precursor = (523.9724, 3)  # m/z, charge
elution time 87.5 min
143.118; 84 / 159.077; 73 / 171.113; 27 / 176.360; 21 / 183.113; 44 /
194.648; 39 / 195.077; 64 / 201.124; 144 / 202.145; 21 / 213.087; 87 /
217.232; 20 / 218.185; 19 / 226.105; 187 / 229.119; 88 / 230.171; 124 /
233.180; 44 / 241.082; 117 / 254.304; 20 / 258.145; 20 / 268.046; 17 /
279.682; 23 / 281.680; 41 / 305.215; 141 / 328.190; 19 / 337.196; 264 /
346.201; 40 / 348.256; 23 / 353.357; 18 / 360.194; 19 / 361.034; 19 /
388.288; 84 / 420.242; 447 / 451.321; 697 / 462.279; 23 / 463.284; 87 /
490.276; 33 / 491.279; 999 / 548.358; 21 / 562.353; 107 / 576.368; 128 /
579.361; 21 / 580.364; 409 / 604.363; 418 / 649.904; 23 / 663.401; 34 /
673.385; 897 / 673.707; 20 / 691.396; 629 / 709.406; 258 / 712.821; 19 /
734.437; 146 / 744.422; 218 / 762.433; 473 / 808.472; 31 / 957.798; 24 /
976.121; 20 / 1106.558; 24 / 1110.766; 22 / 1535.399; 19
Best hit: [TMTpro]-DAISAVEEK[TMTpro]
Certainty: 0.99
Alternative assignments: none found
Modified residues: a TMTpro tag on the N-terminus and a TMTpro tag on K9; Elemental formula: C56[13C]14H118N12[15N]4O23; Calculated monoisotopic mass: 1568.8907 Da; Precursor error: +3.0 ppm; Matched intensity: 81%; Bonds covered: 8 of 8; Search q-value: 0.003; Protein's organism: Rattus norvegicus; Precursor neutral mass: 1568.895 Da
Ion assignments:
AV-CO internal: 143.118
SA internal: 159.077
AV internal: 171.113
IS-H2O internal: 183.113
IS internal: 201.124
VE internal: 229.119
SAV internal: 258.145
y2-H2O++: 281.680
tag ion: 305.215
y3-H2O++: 346.201
b1: 420.242
y1: 451.321
a2: 463.284
b2: 491.279
y2-H2O: 562.353
a3: 576.368
y2: 580.364
b3: 604.363
a4: 663.401
b4-H2O: 673.385
b4: 691.396
y3: 709.406
a5: 734.437
b5-H2O: 744.422
b5: 762.433
y4: 808.472

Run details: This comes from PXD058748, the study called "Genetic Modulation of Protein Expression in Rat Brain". Sample from Rattus norvegicus. Sample details: material: whole brain. Enzyme used for proteolysis: trypsin. Setup: Orbitrap Fusion, HCD.